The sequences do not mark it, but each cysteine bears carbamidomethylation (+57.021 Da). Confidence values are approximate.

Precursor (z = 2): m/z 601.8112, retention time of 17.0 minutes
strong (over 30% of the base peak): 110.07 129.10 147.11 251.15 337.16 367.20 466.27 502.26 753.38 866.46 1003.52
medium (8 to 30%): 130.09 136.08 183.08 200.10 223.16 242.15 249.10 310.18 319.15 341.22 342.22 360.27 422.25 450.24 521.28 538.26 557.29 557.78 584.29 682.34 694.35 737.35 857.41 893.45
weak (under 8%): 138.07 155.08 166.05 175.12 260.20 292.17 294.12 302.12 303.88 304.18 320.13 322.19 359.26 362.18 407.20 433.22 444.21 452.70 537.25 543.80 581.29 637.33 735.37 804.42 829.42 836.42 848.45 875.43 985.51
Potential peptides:
  AQHLATDVGYK 99%
Theoretical neutral mass: 1201.6091 Da
Precursor mass error: -1.1 ppm
Taxon: Homo sapiens
Neutral mass: 1201.608 Da
Order not fixed by the main ion series: A1-Q2
Peak labels: 110.07 imm(H), 129.10 y1-H2O+, 130.09 y1-NH3+, 136.08 imm(Y), 147.11 y1+, 183.08 b2-NH3+, 200.10 b2+, 223.16 int. HL-CO, 251.15 int. HL, 292.17 y2-H2O+, 310.18 y2+, 319.15 b3-H2O+, 320.13 b3-NH3+, 322.19 int. HLA, 337.16 b3+, 367.20 y3+, 422.25 a4+, 433.22 b4-NH3+, 450.24 b4+, 466.27 y4+, 502.26 y9++, 521.28 b5+, 557.29 y10-H2O++, 557.78 y10-NH3++, 581.29 y5+, 682.34 y6+, 735.37 y7-H2O+, 737.35 b7+, 753.38 y7+, 836.42 b8+, 848.45 y8-H2O+, 866.46 y8+, 875.43 b9-H2O+, 893.45 b9+, 985.51 y9-H2O+, 1003.52 y9+

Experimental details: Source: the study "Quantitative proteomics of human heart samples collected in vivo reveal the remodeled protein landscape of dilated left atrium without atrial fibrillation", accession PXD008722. Sample species: Homo sapiens. Sample details: material: right atrium biopsy; clinical group: mitral valve regurgitation; fraction: 12. Proteins were cut into peptides with trypsin. Fragmentation by HCD; spectra measured on Q Exactive.